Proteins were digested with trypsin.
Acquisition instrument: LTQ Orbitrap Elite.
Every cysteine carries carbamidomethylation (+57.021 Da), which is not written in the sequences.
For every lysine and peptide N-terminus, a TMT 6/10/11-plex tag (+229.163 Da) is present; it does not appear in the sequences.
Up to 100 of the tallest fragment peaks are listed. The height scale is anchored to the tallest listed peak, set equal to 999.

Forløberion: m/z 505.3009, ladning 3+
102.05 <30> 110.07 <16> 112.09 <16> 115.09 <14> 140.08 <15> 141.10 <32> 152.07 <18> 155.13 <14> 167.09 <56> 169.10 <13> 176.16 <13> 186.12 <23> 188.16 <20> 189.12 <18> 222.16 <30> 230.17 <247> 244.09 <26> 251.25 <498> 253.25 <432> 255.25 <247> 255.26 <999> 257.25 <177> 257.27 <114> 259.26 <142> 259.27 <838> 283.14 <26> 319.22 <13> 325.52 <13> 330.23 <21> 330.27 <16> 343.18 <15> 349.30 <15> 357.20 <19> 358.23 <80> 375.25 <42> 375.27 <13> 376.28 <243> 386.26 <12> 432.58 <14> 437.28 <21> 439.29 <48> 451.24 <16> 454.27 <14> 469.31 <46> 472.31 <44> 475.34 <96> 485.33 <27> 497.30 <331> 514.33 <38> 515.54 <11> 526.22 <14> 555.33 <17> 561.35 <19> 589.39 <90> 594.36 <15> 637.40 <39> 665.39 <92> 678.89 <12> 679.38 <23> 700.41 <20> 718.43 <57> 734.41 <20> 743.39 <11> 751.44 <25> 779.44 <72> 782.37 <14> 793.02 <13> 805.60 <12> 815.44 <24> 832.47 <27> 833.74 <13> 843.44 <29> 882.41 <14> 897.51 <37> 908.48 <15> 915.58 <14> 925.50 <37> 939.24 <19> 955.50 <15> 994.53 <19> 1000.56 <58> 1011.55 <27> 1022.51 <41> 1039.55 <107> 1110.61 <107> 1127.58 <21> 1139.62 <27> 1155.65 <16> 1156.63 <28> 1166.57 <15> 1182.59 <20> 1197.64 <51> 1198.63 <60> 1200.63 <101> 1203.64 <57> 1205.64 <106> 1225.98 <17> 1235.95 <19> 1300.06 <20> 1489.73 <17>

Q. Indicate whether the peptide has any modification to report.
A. No modifications to list.

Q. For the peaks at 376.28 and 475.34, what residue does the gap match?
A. The gap amounts to 99.06; the matching residue is valine (V) at residue mass 99.07.

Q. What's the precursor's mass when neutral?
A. The m/z less the proton mass (1.00728), all multiplied by 3, is 1512.881 Da.

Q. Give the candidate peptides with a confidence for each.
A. QRPANENVK
Probability correct: 99%

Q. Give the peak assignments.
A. 102.05 imm(E), 112.09 imm(R-NH3), 230.17 tag ion, 283.14 internal-PAN, 330.23 a1, 358.23 b1, 376.28 y1, 475.34 y2, 497.30 b2-NH3, 514.33 b2, 526.22 internal-PANEN, 589.39 y3, 594.36 b3-NH3, 665.39 b4-NH3, 700.41 y4-H2O, 718.43 y4, 779.44 b5-NH3, 815.44 y5-NH3, 832.47 y5, 897.51 a6, 908.48 b6-NH3, 925.50 b6, 1000.56 y7, 1011.55 a7, 1022.51 b7-NH3, 1039.55 b7

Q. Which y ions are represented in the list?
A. y1, y2, y3, y4, y5 and y7.